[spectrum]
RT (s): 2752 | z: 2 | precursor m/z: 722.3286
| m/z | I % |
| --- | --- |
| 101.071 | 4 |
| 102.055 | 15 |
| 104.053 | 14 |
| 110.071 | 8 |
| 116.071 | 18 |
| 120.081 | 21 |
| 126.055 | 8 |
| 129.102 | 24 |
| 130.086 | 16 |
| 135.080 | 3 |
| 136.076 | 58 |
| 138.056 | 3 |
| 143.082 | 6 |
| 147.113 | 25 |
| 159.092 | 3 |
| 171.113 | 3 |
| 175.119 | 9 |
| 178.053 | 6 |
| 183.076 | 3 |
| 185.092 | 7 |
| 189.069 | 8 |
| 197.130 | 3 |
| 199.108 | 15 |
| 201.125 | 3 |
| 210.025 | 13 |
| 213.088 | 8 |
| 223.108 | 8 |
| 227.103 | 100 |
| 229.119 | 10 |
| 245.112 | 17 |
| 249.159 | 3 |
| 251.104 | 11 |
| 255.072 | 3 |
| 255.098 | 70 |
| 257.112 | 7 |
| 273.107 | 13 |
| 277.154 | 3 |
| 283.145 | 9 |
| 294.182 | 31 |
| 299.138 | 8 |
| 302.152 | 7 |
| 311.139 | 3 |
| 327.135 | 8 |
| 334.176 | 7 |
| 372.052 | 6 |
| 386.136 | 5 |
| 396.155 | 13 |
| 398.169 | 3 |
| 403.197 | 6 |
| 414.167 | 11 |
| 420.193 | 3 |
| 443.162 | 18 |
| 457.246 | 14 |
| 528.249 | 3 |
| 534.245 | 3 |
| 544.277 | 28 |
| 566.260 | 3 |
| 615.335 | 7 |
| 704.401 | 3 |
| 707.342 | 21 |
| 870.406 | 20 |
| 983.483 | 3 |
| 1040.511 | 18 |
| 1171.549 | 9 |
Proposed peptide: [Acetyl]-TEMGLYYSYFK
Certainty: very high, 99%
PTMs: acetylation on the N-terminus
Calculated monoisotopic mass: 1442.6428 Da
Matched intensity: 69%
Cleavages seen: 9 of 10
Neutral mass: 1442.643 Da
Residues the ladder does not order: T1-E2
Peak labels: b2-H2O at 255.098, imm Y at 136.076, y2 at 294.182, y4 at 544.277, y1 at 147.113, y1-H2O at 129.102, y5 at 707.342, imm F at 120.081, y6 at 870.406, y8 at 1040.511, b4-H2O at 443.162, a1 at 116.071, a2 at 245.112, y1-NH3 at 130.086, imm E at 102.055, y3 at 457.246, imm M at 104.053, int YYS-H2O at 396.155, b2 at 273.107, int YYS at 414.167, int YS at 251.104, y9 at 1171.549, int YF-CO at 283.145, int YY at 327.135, int YY-CO at 299.138, int MG at 189.069, int YS-CO at 223.108, int GLY at 334.176, int MGL at 302.152, b3-H2O at 386.136, y7 at 983.483, int SYF at 398.169, int YF at 311.139, y2-NH3 at 277.154, int GL at 171.113

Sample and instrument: This sample is of Homo sapiens origin. Sample conditions: material: ejaculated spermatozoa. The sample was digested using trypsin. Precursors were fragmented using HCD.